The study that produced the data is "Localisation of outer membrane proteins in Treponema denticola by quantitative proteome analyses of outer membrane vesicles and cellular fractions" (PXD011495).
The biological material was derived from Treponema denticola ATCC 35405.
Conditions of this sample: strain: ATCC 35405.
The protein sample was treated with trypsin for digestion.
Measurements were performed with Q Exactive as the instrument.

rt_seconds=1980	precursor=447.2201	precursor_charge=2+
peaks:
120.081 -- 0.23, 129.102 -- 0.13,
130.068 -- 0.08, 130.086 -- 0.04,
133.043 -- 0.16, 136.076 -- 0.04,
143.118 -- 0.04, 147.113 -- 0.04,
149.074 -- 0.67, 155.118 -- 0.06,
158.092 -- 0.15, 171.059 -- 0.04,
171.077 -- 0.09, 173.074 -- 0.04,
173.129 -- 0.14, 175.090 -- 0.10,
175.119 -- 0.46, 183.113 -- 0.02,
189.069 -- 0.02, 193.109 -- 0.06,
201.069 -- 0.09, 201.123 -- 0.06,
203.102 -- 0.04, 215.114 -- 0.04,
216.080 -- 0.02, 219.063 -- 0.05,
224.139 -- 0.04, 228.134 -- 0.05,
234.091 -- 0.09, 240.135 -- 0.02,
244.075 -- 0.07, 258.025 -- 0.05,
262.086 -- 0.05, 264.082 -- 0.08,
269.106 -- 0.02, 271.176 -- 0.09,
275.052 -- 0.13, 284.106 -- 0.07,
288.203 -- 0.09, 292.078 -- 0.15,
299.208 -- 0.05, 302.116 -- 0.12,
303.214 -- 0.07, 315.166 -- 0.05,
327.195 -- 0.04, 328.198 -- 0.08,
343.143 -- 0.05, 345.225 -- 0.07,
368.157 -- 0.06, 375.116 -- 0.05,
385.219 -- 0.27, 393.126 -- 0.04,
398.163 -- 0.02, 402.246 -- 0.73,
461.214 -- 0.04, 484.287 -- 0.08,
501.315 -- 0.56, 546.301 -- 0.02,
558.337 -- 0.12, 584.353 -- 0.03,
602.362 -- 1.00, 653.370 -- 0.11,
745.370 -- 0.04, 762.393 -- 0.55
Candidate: MC(cam)TVGGIR (near certain, 99%)
PTMs: carbamidomethylation on C2
Calculated monoisotopic mass: 892.4259 Da
Mass error: -0.3 ppm
Share of listed intensity explained: 64%
Backbone bonds with an ion: 7 of 7
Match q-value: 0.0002
Protein match: Conserved domain protein (TDE_2467, Q73JR7)
Residues: 209-216
Observed mass: 892.426 Da
Order not shown by the fragments: none
Fragment annotation: 133.04 imm. C(cam); 158.09 y1-17; 173.13 TV-28 internal; 175.12 y1; 183.11 TV-18 internal; 201.12 TV internal; 228.13 GGI internal; 234.09 C(cam)T-28 internal; 244.08 C(cam)T-18 internal; 262.09 C(cam)T internal; 264.08 a2; 271.18 y2-17; 288.20 y2; 292.08 b2; 315.17 TVGG internal; 328.20 y3-17; 345.23 y3; 375.12 b3-18; 385.22 y4-17; 393.13 b3; 402.25 y4; 484.29 y5-17; 501.32 y5; 584.35 y6-18; 602.36 y6; 745.37 y7-17; 762.39 y7